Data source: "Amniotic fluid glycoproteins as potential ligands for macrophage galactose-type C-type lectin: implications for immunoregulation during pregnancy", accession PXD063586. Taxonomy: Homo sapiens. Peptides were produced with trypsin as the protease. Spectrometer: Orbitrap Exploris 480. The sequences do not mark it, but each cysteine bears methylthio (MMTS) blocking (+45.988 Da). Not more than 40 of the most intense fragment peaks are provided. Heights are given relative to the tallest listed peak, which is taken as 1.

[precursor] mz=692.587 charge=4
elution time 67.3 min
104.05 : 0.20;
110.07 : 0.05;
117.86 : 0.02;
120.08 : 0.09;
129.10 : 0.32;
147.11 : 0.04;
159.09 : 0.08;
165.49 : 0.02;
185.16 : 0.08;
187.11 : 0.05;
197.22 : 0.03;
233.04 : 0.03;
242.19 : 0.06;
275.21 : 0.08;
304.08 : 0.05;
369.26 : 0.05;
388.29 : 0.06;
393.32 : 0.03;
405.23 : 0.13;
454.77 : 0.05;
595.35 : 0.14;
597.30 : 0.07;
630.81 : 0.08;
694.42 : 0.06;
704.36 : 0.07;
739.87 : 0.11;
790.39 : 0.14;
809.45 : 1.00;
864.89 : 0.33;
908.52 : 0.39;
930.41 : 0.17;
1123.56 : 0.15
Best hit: LVRPEVDVMCTAFHDNEETFLKK [99%]
Mods: only the fixed ones
Monoisotopic mass: 2766.3179 Da
Share of listed intensity explained: 91%
Backbone bonds with an ion: 14 of 22
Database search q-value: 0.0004
From protein: Albumin (ALB, P02768)
Neutral mass: 2766.319 Da
Stretches of unproven order: L1-R3, P4-E5, D15-F20
Explained peaks:
104.05 : 0.20 (imm(M));
110.07 : 0.05 (imm(H));
117.86 : 0.02 (?);
120.08 : 0.09 (imm(F));
129.10 : 0.32 (y_1-H2O);
147.11 : 0.04 (y_1);
159.09 : 0.08 (?);
165.49 : 0.02 (?);
185.16 : 0.08 (a_2);
187.11 : 0.05 (?);
197.22 : 0.03 (?);
233.04 : 0.03 (?);
242.19 : 0.06 (internal LK);
275.21 : 0.08 (y_2);
304.08 : 0.05 (?);
369.26 : 0.05 (b_3);
388.29 : 0.06 (y_3);
393.32 : 0.03 (?);
405.23 : 0.13 (b_7²⁺);
454.77 : 0.05 (b_8²⁺);
595.35 : 0.14 (b_5);
597.30 : 0.07 (?);
630.81 : 0.08 (y_10²⁺);
694.42 : 0.06 (b_6);
704.36 : 0.07 (y_11²⁺);
739.87 : 0.11 (y_12²⁺);
790.39 : 0.14 (y_13²⁺);
809.45 : 1.00 (b_7);
864.89 : 0.33 (y_14²⁺);
908.52 : 0.39 (b_8);
930.41 : 0.17 (y_15²⁺);
1123.56 : 0.15 (y_9)